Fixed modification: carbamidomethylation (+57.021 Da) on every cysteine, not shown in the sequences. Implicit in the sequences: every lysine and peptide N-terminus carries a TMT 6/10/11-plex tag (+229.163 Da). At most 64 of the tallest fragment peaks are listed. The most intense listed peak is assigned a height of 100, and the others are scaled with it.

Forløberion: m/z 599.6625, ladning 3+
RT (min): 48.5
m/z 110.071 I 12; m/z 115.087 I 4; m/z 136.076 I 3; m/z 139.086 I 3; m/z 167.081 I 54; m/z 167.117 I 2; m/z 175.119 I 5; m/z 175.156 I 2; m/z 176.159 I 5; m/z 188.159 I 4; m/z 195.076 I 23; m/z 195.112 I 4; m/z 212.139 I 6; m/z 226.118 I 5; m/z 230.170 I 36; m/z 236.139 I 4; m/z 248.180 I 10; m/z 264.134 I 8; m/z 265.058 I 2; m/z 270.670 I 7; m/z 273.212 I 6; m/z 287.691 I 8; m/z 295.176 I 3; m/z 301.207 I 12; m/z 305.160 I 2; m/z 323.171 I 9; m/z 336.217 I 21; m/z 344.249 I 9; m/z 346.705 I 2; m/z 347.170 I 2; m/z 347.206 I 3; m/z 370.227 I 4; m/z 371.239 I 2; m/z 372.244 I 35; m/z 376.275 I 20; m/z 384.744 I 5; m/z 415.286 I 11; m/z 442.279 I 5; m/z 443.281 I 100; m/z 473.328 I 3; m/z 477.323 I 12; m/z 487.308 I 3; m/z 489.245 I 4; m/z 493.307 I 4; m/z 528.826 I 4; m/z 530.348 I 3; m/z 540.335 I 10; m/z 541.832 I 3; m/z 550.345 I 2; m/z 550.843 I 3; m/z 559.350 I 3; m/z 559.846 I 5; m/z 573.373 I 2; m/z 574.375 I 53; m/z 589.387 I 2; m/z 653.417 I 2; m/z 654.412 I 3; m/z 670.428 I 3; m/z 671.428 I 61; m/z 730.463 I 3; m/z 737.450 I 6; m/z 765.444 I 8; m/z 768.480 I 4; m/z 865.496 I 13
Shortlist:
1. AAAPPQPS[+79.9663]PPPTK, probability 0.99
Modified residues: phosphorylation on S8; Chemical formula: C73[13C]8H132N17[15N]2O24P; Matched intensity: 65%; Bonds covered: 10 of 12; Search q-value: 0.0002; Source protein: Transcription initiation factor TFIID subunit 6 (TAF6, P49848); Protein positions: 525-537; Neutral mass: 1795.966 Da
Annotation:
167.117,internal PP-CO
195.112,internal PP
226.118,internal PQ
230.170,intact tag
265.058,internal PS[+79.9663]
273.212,a1
287.691,y3++
301.207,b1
323.171,internal PPQ
336.217,y4++
344.249,a2
372.244,b2
376.275,y1
384.744,y5++
415.286,a3
443.281,b3
477.323,y2
540.335,b4
574.375,y3
653.417,y4-H2O
671.428,y4
737.450,a6
765.444,b6
768.480,y5

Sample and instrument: The sample was obtained from Homo sapiens. Conditions of this sample: material: biliary tract cancer cells; strain: KKU-213; time: 30 min; extract: Fe(III)-IMAC phosphopeptide enrichment. The proteins were cleaved with trypsin. Data were collected on Q Exactive.